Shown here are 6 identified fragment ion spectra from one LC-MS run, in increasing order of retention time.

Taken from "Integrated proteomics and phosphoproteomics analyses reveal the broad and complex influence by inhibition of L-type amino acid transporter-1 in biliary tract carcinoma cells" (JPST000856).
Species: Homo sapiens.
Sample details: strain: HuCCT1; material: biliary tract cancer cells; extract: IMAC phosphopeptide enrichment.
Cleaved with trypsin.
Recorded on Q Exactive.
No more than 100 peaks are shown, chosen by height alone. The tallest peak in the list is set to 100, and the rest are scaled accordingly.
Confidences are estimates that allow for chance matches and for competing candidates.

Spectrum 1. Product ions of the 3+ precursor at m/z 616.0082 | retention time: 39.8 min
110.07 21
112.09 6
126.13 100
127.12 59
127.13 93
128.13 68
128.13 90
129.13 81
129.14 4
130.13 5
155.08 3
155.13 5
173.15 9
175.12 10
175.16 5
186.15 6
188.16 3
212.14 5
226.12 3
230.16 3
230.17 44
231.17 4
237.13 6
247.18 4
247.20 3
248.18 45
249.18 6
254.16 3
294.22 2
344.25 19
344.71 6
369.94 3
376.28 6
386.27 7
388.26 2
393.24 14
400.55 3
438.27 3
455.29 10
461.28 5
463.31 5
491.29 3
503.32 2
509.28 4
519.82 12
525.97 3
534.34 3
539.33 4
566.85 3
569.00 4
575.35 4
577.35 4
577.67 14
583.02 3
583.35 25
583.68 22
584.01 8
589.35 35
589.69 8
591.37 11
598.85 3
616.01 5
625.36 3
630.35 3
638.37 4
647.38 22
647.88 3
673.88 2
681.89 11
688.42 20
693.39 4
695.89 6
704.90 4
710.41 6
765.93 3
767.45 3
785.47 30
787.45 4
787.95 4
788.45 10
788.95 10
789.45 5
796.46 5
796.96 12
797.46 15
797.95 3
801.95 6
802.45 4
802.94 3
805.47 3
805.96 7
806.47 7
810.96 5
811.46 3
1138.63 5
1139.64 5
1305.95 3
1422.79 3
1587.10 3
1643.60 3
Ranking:
1. (tmt)-RS(ph)PGTPRPPGASK(tmt) (prob. 0.90)
2. (tmt)-RSPGT(ph)PRPPGASK(tmt) (prob. 0.10)
These differ only in where the modification sits.
Ion assignments for the leading candidate:
Imm-R-NH3: 112.09
reporter: 126.13
reporter: 127.12
reporter: 127.13
reporter: 128.13
reporter: 128.13
reporter: 129.13
reporter: 129.14
reporter: 130.13
int(PGA): 226.12
intact tag: 230.17
intact tag iso1: 231.17
y5++: 344.71
y1: 376.28
b1: 386.27
y6++: 393.24
b2-H3PO4: 455.29
y2: 463.31
int(PGTPR): 509.28
y8++: 519.82
y3: 534.34
p-H3PO4+++: 583.35
y4: 591.37
y10++: 598.85
p+++: 616.01
y11-H2O++: 638.37
y11++: 647.38
y11++ iso1: 647.88
y12-H3PO4++: 681.89
y5: 688.42
b5-H3PO4: 710.41
y6: 785.47

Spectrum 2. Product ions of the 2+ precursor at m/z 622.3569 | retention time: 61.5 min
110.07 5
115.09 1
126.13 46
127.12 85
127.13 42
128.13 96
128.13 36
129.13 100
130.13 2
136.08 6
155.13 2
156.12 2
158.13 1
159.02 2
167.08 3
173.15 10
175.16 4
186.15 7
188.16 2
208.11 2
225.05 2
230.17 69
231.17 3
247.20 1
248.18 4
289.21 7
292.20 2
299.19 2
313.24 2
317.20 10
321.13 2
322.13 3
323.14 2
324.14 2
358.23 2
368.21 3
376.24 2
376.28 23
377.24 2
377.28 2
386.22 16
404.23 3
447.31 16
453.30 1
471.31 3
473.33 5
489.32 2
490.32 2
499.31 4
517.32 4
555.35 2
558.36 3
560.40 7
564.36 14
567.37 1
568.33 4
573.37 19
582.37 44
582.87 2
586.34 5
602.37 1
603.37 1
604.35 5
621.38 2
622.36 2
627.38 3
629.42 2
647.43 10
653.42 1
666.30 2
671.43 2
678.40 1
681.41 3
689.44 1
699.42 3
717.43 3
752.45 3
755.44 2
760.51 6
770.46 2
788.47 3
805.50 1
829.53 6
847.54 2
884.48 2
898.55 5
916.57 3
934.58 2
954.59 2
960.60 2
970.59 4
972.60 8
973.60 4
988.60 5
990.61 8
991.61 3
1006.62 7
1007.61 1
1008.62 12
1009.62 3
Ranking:
1. (tmt)-SS(ph)LSLAK(tmt) (prob. 0.90)
2. (tmt)-S(ph)SLSLAK(tmt) (prob. 0.05)
These differ only in where the modification sits.
Ion assignments for the leading candidate:
reporter: 126.13
reporter: 127.12
reporter: 127.13
reporter: 128.13
reporter: 128.13
reporter: 129.13
reporter: 130.13
intact tag: 230.17
intact tag iso1: 231.17
a1: 289.21
b1: 317.20
y1: 376.28
y1 iso1: 377.28
b2-H3PO4: 386.22
y2: 447.31
b3-H3PO4: 499.31
y3: 560.40
p-H3PO4++: 573.37
b4-H3PO4: 586.34
p++: 622.36
y4-H2O: 629.42
y4: 647.43
b4-H2O: 666.30
b5-H3PO4: 699.42
y5: 760.51
b6-H3PO4: 770.46
y6-H3PO4: 829.53

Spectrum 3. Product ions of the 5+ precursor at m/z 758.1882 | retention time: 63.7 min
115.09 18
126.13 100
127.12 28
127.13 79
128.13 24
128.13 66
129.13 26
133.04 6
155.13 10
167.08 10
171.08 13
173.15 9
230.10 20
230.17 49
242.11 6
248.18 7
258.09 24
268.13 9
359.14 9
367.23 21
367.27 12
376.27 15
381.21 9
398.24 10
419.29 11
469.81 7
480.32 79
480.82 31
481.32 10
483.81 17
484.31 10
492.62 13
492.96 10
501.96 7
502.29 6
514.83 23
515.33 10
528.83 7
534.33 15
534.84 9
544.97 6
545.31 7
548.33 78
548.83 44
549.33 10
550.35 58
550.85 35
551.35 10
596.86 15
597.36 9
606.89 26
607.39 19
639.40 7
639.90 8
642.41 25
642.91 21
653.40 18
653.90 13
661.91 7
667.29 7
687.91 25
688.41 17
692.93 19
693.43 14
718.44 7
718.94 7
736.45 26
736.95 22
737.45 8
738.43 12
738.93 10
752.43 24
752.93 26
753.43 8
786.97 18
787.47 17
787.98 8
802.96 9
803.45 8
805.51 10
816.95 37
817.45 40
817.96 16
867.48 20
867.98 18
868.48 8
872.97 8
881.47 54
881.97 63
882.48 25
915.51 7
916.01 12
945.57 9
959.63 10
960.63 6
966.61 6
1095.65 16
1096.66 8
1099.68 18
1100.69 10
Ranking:
1. (tmt)-HIK(tmt)EEPLS(ph)EEEPC(cam)TSTAIAS(ph)PEK(tmt)K(tmt) (prob. 0.99)
Ion assignments:
reporter: 126.13
reporter: 127.12
reporter: 127.13
reporter: 128.13
reporter: 128.13
reporter: 129.13
Imm-C(cam): 133.04
int(PC(cam)-CO): 230.10
intact tag: 230.17
int(PC(cam)): 258.09
int(PC(cam)T): 359.14
b1: 367.23
y2++: 367.27
y1: 376.27
b6+++: 398.24
b3++: 419.29
b2: 480.32
b2 iso1: 481.32
b4++: 483.81
b4++ iso1: 484.31
y5-H3PO4++: 514.83
y5-H3PO4++ iso1: 515.33
b5++: 548.33
b5++ iso1: 548.83
b5++ iso2: 549.33
y6-H3PO4++: 550.35
y6-H3PO4++ iso1: 550.85
y6-H3PO4++ iso2: 551.35
b6++: 596.86
b6++ iso1: 597.36
y7-H3PO4++: 606.89
y7-H3PO4++ iso1: 607.39
y8-H3PO4++: 642.41
y8-H3PO4++ iso1: 642.91
b7++: 653.40
b7++ iso1: 653.90
b8-H3PO4++: 687.91
b8-H3PO4++ iso1: 688.41
y9-H3PO4++: 692.93
y9-H3PO4++ iso1: 693.43
y10-H3PO4++: 736.45
y10-H3PO4++ iso1: 736.95
y10-H3PO4++ iso2: 737.45
b9-H3PO4++: 752.43
b9-H3PO4++ iso1: 752.93
b9-H3PO4++ iso2: 753.43
y11-H3PO4++: 786.97
y11-H3PO4++ iso1: 787.47
y11-H3PO4++ iso2: 787.98
b10-H3PO4++: 816.95
b10-H3PO4++ iso1: 817.45
b10-H3PO4++ iso2: 817.96
b11-H3PO4++: 881.47
b11-H3PO4++ iso1: 881.97
b11-H3PO4++ iso2: 882.48
y13-H3PO4++: 915.51
y13-H3PO4++ iso1: 916.01
y4: 959.63
y4 iso1: 960.63
b4: 966.61
b5: 1095.65
b5 iso1: 1096.66
y6-H3PO4: 1099.68
y6-H3PO4 iso1: 1100.69

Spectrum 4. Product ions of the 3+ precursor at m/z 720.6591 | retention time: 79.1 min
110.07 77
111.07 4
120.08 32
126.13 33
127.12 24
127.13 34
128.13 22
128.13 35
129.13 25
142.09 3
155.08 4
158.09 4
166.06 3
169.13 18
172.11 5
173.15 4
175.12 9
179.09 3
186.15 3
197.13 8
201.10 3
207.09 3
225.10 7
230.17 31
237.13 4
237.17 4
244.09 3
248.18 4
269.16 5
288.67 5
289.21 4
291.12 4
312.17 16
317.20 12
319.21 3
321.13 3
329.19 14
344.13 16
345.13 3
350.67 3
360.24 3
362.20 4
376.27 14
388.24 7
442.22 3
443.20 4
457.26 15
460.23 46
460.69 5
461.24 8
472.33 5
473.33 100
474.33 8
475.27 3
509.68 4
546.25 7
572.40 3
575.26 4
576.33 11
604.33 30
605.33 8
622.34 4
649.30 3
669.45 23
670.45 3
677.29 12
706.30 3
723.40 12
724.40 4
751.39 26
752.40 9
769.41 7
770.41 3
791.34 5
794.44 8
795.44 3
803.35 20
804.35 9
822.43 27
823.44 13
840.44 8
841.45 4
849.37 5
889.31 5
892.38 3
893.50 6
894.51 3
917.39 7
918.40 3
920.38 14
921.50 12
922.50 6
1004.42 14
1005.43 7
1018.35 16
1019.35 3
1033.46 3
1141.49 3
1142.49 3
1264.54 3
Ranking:
1. (tmt)-SAS(ph)FFAVHSNPMDMPGR (prob. 0.85)
2. (tmt)-SASFFAVHS(ph)NPMDMPGR (prob. 0.15)
These differ only in where the modification sits.
Ion assignments for the leading candidate:
Imm-H: 110.07
Imm-H iso1: 111.07
Imm-F: 120.08
reporter: 126.13
reporter: 127.12
reporter: 127.13
reporter: 128.13
reporter: 128.13
reporter: 129.13
int(PG): 155.08
y1-NH3: 158.09
y1: 175.12
int(HS-H2O): 207.09
int(HS): 225.10
intact tag: 230.17
int(VH): 237.13
a1: 289.21
y3-NH3: 312.17
b1: 317.20
y3: 329.19
int(PMD): 344.13
int(PMD) iso1: 345.13
a2: 360.24
b2: 388.24
y4-H2O: 442.22
y4-NH3: 443.20
b3-H3PO4: 457.26
y4: 460.23
y4 iso1: 461.24
y5: 575.26
b4-H3PO4: 604.33
b4-H3PO4 iso1: 605.33
y6: 706.30
b5-H3PO4: 751.39
b5-H3PO4 iso1: 752.40
y7: 803.35
y7 iso1: 804.35
b6-H3PO4: 822.43
b6-H3PO4 iso1: 823.44
b5: 849.37
y8: 917.39
y8 iso1: 918.40
b7-H3PO4: 921.50
b7-H3PO4 iso1: 922.50
y9: 1004.42
y9 iso1: 1005.43
y10: 1141.49
y10 iso1: 1142.49

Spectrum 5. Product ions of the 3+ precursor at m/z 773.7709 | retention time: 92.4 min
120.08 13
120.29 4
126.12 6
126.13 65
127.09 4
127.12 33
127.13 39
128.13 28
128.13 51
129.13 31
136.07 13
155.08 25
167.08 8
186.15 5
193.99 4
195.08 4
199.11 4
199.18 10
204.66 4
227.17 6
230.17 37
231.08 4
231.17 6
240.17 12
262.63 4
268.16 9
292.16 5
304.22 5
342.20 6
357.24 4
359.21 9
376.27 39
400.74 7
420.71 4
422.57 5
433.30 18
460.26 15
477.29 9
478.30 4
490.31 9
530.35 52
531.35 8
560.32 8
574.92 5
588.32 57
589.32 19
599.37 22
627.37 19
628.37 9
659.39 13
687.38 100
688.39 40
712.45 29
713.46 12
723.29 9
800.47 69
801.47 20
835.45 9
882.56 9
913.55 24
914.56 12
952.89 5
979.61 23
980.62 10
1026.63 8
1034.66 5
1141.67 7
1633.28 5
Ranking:
1. (tmt)-ETQVILLDTPGIIS(ph)PGK(tmt) (prob. 0.99)
Ion assignments:
reporter: 126.12
reporter: 126.13
int(PG-CO): 127.09
reporter: 127.12
reporter: 127.13
reporter: 128.13
reporter: 128.13
reporter: 129.13
int(PG): 155.08
int(TP): 199.11
int(IL-CO): 199.18
int(IL): 227.17
intact tag: 230.17
intact tag iso1: 231.17
int(PGI): 268.16
int(LLD): 342.20
b1: 359.21
y1: 376.27
y2: 433.30
b2: 460.26
y8-H3PO4++: 490.31
y3: 530.35
y3 iso1: 531.35
a3: 560.32
b3: 588.32
b3 iso1: 589.32
y4-H3PO4: 599.37
a4: 659.39
b4: 687.38
b4 iso1: 688.39
y5-H3PO4: 712.45
y5-H3PO4 iso1: 713.46
b5: 800.47
b5 iso1: 801.47
y7-H3PO4: 882.56
b6: 913.55
b6 iso1: 914.56
y8-H3PO4: 979.61
y8-H3PO4 iso1: 980.62
b7: 1026.63
b8: 1141.67

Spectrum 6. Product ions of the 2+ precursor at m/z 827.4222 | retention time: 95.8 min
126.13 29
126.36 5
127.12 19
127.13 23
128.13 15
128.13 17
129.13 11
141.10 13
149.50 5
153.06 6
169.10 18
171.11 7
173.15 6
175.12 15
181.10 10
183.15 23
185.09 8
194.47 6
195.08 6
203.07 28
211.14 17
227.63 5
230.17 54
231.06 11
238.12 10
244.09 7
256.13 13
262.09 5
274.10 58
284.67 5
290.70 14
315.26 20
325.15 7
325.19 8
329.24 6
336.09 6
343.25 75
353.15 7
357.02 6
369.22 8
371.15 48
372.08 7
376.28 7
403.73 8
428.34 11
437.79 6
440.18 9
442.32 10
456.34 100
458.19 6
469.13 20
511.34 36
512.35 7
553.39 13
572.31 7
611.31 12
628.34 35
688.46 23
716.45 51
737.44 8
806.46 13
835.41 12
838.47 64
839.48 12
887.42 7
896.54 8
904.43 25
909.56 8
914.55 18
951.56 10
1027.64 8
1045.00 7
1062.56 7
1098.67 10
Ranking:
1. (tmt)-LLPYPTLASPAS(ph)D (prob. 0.95)
Ion assignments:
reporter: 126.13
reporter: 127.12
reporter: 127.13
reporter: 128.13
reporter: 128.13
reporter: 129.13
int(PA-CO): 141.10
int(PA): 169.10
int(LP-CO): 183.15
int(SP): 185.09
y2-H3PO4: 203.07
int(LP): 211.14
intact tag: 230.17
int(ASP-H2O): 238.12
int(ASP): 256.13
y3-H3PO4: 274.10
a1: 315.26
int(PAS(ph)): 336.09
b1: 343.25
y4-H3PO4: 371.15
y3: 372.08
a2: 428.34
b2: 456.34
y5-H3PO4: 458.19
y4: 469.13
b3: 553.39
a4: 688.46
b4: 716.45
b6-H2O: 896.54
b6: 914.55
b7: 1027.64
b8: 1098.67